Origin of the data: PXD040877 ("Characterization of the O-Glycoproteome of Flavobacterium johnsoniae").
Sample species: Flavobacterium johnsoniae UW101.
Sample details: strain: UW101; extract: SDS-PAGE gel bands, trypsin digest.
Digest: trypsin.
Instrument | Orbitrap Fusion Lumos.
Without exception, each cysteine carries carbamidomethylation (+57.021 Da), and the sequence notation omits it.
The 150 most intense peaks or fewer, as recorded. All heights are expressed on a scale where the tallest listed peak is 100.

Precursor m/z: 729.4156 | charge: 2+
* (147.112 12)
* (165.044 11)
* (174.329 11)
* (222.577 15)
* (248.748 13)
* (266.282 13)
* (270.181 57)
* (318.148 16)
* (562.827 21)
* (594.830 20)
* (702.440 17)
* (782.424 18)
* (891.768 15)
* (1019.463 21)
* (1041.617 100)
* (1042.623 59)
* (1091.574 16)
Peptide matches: {"VGIM[+15.9949]PEITVIELK": "probable"}
Elemental formula: C66H116N14O20S
Calculated mass: 1456.8211 Da
Error: -3.1 ppm
Bonds covered: 4 of 12
Protein: Metallophosphoesterase (Fjoh_1623, A5FJG5)
Protein positions: 393-405
Neutral mass: 1456.817 Da
Residues the ladder does not order: V1-I3, P5-I7, T8-L12
Interpreted peaks:
147.11 y1
270.18 b3
318.15 internal-GIM[+15.9949]
562.83 y10-64^2
594.83 y10^2
702.44 y6
1041.62 y9
1042.62 y9+i